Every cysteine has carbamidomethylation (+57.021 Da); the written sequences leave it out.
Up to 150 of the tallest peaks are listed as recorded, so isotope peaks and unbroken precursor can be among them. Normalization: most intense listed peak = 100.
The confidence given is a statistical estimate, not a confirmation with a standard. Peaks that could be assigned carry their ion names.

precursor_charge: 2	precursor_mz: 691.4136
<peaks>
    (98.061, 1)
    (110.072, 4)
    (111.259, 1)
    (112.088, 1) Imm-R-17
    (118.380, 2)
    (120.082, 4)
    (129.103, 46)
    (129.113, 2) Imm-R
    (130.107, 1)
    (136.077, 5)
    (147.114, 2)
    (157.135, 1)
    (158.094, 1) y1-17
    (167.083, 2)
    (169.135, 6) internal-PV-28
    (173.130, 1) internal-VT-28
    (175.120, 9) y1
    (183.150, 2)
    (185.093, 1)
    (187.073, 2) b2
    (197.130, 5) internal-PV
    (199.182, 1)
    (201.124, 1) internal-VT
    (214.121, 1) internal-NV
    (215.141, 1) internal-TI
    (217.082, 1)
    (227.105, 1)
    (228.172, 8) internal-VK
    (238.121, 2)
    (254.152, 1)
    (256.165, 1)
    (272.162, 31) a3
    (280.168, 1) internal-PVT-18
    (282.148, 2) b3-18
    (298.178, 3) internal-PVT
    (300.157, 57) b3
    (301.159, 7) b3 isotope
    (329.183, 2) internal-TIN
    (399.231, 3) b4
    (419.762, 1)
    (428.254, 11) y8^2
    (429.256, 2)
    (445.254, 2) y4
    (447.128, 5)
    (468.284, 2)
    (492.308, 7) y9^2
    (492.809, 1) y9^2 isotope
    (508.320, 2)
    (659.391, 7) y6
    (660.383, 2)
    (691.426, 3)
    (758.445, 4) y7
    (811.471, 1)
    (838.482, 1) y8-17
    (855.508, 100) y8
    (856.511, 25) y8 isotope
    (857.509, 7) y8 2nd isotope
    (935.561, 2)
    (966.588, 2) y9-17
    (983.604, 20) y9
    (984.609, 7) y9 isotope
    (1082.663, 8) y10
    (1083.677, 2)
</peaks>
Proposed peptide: (+27.99)-SALVKPVTINVGR, 65%; S(+27.99)ALVKPVTINVGR, 25%
The doubt is over which residue is modified.
Measured neutral mass: 1380.813 Da

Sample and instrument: Material from Homo sapiens was analysed. The sample: strain: Flp-In T-REx HEK293; material: cell lysate; genotype: stable expression of EGFP-CALCOCO1; treatment: bait: EGFP-CALCOCO1; extract: GFP immunoprecipitate. The enzyme used for digestion was trypsin. These are HCD spectra acquired on Q Exactive.